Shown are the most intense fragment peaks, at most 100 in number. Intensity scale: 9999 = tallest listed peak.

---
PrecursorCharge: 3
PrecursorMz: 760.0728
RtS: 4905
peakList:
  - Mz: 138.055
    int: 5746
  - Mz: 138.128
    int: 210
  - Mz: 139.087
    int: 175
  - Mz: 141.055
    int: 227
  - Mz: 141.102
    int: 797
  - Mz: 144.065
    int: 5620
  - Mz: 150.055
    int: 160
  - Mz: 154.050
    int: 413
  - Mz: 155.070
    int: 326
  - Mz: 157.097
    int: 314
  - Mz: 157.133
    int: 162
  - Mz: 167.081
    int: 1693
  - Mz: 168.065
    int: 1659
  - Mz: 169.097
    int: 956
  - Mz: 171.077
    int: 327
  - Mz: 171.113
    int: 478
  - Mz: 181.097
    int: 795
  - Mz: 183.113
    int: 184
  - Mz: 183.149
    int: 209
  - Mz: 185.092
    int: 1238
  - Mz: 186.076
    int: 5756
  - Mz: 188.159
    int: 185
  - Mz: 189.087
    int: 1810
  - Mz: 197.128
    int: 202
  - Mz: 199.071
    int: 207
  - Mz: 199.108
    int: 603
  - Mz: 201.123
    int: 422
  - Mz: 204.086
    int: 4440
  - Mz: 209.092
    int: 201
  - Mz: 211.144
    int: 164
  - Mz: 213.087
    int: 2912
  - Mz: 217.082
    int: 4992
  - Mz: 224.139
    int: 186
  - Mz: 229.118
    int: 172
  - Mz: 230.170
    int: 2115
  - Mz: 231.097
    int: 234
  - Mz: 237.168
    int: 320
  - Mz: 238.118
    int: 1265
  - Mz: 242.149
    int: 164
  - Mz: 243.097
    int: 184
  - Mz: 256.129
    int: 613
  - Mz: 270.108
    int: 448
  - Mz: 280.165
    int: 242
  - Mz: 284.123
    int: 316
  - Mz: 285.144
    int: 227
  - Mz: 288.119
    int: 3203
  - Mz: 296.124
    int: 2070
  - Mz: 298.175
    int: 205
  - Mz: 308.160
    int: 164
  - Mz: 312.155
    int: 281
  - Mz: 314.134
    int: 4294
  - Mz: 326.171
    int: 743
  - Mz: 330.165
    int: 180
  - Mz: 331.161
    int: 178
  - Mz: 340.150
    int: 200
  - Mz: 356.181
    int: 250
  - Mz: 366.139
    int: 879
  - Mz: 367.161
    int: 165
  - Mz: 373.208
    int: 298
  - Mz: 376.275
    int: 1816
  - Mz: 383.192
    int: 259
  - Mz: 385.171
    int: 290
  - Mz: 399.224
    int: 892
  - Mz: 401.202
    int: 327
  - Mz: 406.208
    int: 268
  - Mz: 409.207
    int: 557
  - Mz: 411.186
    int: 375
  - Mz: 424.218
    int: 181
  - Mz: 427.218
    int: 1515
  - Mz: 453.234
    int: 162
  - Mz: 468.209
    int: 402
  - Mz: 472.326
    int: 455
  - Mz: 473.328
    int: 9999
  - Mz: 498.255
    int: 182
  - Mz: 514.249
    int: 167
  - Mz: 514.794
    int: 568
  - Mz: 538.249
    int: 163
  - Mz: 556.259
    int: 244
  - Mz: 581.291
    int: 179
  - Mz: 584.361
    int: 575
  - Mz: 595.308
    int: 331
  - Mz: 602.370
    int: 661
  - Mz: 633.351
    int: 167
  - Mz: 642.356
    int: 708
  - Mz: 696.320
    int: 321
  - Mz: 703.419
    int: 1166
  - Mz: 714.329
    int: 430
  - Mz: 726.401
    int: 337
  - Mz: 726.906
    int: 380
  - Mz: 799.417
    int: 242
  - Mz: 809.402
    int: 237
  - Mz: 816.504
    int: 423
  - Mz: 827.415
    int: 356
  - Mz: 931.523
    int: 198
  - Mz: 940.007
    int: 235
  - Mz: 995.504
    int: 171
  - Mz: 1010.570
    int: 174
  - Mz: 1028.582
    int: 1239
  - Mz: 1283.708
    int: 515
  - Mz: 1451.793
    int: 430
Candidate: SEALPTDLPAPSAPDLTEPK[TMT6plex] - confident, 99%
PTMs: a TMT 6/10/11-plex tag on K20; Formula: C98[13C]4H165N22[15N]O35; Monoisotopic mass: 2277.1943 Da; Error: +1.0 ppm; Intensity explained: 52%; Neutral mass: 2277.197 Da; Order taken from the database: S1-E2, T6-D7, P9-A10, P11-A13
Peaks accounted for: 189.087 a2, 199.071 b2-H2O, 217.082 b2, 230.170 whole tag, 237.168 y2++, 238.118 internal APS-H2O, 256.129 internal APS, 270.108 b3-H2O, 284.123 internal APD, 288.119 b3, 296.124 internal PTD-H2O, 312.155 internal TDL-H2O, 314.134 internal PTD, 326.171 internal DLP, 330.165 internal TDL, 373.208 a4, 376.275 y1, 383.192 b4-H2O, 401.202 b4, 424.218 internal PAPSA, 427.218 internal LPTD, 468.209 internal PSAPD, 473.328 y2, 498.255 b5, 514.794 y7++, 556.259 internal PDLTE, 581.291 b6-H2O, 584.361 y3-H2O, 595.308 internal PTDLPA, 602.370 y3, 633.351 y10-H2O++, 642.356 y10++, 696.320 b7-H2O, 703.419 y4, 714.329 b7, 726.401 y12++, 726.906 y12++ M+1, 799.417 a8, 809.402 b8-H2O, 816.504 y5, 827.415 b8, 931.523 y6, 995.504 b10, 1010.570 y7-H2O, 1028.582 y7, 1283.708 y10, 1451.793 y12

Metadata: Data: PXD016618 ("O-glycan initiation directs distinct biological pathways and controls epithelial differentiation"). The sample originates from Homo sapiens. Reduction, alkylation, tryptic digestion, neuraminidase desialylation, TMT10plex labelling of wild type and GALNT1/2/3 knockout clones, Jacalin lectin weak affinity enrichment, high pH fractionation; nanoLC on Orbitrap Fusion with HCD/ETD fragmentation. Recorded for this sample: run type: fraction series; strain: HaCaT; material: keratinocyte cell line; extract: Jacalin lectin enriched desialylated O-glycopeptides; method: TMT10plex, Orbitrap Fusion, HCD/ETD; mixed conditions: wild type, GALNT1 knockout, GALNT2 knockout, GALNT3 knockout (three clones each); fraction: high pH fraction 2. Enzymatic digestion was performed using trypsin.